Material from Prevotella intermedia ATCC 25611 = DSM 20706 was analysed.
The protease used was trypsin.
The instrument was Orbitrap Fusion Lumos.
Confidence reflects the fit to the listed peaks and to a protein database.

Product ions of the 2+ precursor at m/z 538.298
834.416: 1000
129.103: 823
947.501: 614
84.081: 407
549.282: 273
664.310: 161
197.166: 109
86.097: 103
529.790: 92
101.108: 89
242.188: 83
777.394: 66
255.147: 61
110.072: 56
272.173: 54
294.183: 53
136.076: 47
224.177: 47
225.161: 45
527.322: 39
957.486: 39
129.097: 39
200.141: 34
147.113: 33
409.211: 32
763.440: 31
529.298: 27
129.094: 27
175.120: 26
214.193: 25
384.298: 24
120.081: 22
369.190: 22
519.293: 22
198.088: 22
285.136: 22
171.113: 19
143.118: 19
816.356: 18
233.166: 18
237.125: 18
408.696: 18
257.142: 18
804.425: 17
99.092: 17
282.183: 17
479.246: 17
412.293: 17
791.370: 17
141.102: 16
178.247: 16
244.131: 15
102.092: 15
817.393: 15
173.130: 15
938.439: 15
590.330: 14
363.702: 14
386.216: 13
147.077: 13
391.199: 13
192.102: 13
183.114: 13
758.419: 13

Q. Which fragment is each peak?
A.
175.120	y1 +R
272.173	y2 +P
386.216	y3 +N
549.282	y4 +Y
664.310	y5 +D
777.394	y6 +L
834.416	y7 +G
947.501	y8 +L
242.188	b2 +KL
412.293	b4 +GL
527.322	b5 +D
804.425	b7 +YN
255.147	y2-NH3
369.190	y3-NH3
817.393	y7-NH3
224.177	b2-H2O
225.161	b2-NH3
282.183	b3-NH3
101.108	a1
214.193	a2
384.298	a4
529.298	parent-H2O++
529.790	parent-NH3++
143.118	int(LG-CO)
171.113	int(LG)
84.081	immonium K-NH3
86.097	immonium L/I
136.076	immonium Y

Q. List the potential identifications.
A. KLGLDYNPR
ID confidence: 99%

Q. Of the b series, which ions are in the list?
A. b2, b4, b5 and b7.

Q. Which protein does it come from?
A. SbsA Ig-like domain-containing protein (CTM46_01715, A0A2D3LI35), residues 645 to 653; number of other genes with the same peptide: 13.

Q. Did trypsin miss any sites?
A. After K1; 1 in total.